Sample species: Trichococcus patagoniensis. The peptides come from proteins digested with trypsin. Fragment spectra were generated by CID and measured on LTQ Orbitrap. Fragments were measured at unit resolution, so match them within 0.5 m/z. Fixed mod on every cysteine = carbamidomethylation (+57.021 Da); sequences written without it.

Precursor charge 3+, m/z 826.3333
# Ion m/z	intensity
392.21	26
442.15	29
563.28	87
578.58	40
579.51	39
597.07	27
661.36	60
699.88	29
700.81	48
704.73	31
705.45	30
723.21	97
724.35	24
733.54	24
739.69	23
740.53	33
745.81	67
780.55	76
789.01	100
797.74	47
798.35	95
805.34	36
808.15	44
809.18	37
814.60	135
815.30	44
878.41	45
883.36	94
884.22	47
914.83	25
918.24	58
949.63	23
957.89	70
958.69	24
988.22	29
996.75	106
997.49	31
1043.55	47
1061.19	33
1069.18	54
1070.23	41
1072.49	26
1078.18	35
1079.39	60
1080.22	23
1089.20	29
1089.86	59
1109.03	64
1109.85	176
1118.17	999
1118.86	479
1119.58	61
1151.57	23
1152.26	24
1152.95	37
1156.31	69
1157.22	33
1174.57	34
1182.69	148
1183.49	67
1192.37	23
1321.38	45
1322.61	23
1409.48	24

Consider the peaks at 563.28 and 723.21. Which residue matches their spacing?
Observed 159.93, residue mass 160.03, matched to cysteine (C) with carbamidomethylation.

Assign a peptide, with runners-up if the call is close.
IEGGEYRLCNESGECCGNGCR (99%)

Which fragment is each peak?
y(3)	392.21
y(5)	563.28
y(6)	723.21
y(7)	883.36
y(9)	1069.18
y(10)	1156.31
y(15)++	914.83
y(16)++	996.75
y(19)++	1118.17
y(20)++	1182.69
b(7)	805.34
b(10)	1192.37
b(11)	1321.38
b(11)++	661.36
b(12)++	704.73
b(14)++	797.74
b(16)++	957.89
b(18)++	1043.55
b(14)-H2O++ or y(20)+++	789.01
y(6) isotope	724.35
y(7) isotope	884.22
y(9) isotope	1070.23
y(10) isotope	1157.22

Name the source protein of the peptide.
UPF0251 protein C8U37_10850 (C8U37_10850, A0A2T5IL03), residues 89 to 109.

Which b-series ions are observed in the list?
b7, b10, b11, b12, b14, b16 and b18.

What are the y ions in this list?
y3, y5, y6, y7, y9, y10, y15, y16, y19 and y20.

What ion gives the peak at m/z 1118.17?
The signal at m/z 1118.17 is annotated y(19)++: the last 19 residues (GGEYRLCNESGECCGNGCR), charge 2+.